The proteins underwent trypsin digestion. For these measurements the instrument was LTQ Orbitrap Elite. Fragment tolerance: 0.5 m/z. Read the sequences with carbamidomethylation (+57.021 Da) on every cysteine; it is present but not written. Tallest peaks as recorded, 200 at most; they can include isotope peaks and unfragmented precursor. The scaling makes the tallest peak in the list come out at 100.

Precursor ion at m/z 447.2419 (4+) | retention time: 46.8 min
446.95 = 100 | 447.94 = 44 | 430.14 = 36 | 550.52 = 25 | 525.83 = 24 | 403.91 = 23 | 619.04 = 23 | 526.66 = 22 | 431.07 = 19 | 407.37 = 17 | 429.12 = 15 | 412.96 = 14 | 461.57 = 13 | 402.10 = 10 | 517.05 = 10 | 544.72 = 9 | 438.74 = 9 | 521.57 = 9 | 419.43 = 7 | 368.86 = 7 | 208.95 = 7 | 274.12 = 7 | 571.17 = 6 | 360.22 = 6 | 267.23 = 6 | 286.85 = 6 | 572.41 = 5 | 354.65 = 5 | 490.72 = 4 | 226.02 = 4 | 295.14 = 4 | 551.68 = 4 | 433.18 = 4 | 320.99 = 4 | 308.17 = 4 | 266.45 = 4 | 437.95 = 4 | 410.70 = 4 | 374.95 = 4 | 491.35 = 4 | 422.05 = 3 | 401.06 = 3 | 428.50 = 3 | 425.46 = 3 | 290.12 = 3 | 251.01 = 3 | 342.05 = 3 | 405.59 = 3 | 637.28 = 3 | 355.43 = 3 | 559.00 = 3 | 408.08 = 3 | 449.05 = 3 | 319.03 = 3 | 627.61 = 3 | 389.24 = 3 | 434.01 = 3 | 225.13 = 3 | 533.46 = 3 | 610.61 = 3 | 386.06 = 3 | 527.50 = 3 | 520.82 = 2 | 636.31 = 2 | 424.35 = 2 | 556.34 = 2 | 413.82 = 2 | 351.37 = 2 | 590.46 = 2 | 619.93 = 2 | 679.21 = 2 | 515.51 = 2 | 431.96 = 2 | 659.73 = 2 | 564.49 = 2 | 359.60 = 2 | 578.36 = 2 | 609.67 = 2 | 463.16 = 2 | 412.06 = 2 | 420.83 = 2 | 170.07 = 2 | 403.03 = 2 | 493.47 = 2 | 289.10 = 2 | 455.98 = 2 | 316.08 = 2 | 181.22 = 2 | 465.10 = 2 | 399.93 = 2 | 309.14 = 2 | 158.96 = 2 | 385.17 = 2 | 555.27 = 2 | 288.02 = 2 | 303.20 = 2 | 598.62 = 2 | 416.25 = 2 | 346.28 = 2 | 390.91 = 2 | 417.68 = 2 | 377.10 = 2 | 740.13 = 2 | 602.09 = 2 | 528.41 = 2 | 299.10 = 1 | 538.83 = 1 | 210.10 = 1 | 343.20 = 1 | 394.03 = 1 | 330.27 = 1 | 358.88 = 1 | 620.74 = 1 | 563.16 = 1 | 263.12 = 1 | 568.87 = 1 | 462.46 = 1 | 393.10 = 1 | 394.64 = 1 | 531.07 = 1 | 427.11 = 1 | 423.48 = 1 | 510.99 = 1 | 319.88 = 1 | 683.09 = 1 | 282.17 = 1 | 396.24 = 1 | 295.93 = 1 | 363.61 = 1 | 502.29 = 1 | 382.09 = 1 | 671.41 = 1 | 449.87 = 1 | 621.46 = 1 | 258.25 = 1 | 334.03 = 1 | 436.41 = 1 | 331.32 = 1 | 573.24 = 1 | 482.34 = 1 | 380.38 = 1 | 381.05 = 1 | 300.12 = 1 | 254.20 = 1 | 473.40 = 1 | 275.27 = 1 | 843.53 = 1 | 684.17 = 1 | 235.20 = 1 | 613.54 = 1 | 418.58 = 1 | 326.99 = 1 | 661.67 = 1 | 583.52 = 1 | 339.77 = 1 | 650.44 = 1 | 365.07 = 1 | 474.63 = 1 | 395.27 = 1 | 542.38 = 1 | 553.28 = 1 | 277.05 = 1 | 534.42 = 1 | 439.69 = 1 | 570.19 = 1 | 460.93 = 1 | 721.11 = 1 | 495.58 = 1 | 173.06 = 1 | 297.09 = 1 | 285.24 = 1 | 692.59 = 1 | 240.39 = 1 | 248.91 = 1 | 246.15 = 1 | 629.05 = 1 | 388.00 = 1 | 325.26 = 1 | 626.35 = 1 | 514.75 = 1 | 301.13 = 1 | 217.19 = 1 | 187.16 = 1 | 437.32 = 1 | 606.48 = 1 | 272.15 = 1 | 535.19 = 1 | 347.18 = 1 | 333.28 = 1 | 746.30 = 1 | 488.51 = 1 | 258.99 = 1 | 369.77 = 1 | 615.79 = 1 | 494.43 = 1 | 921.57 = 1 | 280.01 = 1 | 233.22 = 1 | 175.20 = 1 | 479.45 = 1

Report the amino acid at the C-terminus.
Arginine (R)

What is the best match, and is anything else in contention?
HAVNKWEDFSGLKVR (0.99)

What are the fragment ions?
y14^3 or b5 at 550.52, y9^2 at 525.83, y7^2 at 403.91, y10^2 at 619.04, y10^3 at 412.96, y8^2 at 461.57, y3 at 402.10, b6^2 at 368.86, b2 at 208.95, y2 at 274.12, y5^2 at 286.85, b8^2 at 490.72, b7^2 at 433.18, b3 at 308.17, b4 at 422.05, b3-H2O at 290.12, b10^3 at 405.59, y3 13C at 403.03